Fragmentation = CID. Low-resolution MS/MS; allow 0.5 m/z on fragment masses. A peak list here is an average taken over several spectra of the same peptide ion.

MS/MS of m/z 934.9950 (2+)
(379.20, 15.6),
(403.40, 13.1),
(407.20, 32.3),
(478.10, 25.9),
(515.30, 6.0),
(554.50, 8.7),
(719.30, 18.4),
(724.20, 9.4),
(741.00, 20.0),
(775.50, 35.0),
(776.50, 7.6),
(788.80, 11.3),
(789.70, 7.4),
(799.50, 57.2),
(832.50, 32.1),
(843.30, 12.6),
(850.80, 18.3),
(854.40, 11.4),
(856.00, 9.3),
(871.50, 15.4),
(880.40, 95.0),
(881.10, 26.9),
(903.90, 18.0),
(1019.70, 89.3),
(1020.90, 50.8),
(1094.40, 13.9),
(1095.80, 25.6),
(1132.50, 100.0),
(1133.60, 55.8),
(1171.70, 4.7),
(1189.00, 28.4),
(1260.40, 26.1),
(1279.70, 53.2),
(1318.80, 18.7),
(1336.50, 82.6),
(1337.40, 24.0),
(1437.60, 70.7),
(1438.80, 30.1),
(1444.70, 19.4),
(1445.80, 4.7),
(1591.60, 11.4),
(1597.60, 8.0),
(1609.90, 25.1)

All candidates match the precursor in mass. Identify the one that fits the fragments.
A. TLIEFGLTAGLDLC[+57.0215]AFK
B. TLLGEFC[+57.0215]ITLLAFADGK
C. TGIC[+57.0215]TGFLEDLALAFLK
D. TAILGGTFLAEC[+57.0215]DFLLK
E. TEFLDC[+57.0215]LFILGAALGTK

Choice C (TGIC[+57.0215]TGFLEDLALAFLK).

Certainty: 99%
Assignments:
* 1132.50 = y10
* 1019.70 = y9
* 1336.50 = y12
* 1437.60 = y13
* 799.50 = y14++
* 1133.60 = y10 iso1
* 1279.70 = y11
* 775.50 = y7
* 407.20 = y3
* 832.50 = b8-H2O
* 1260.40 = b12-H2O
* 478.10 = y4
* 1609.90 = b15
* 1337.40 = y12 iso1
* 1444.70 = b14-H2O
* 1318.80 = y12-H2O
* 719.30 = b7-H2O
* 1094.40 = b10
* 1591.60 = b15-H2O
* 856.00 = y15++
* 1597.60 = y14
* 776.50 = y7 iso1
* 515.30 = b5-H2O
* 1445.80 = b14-H2O iso1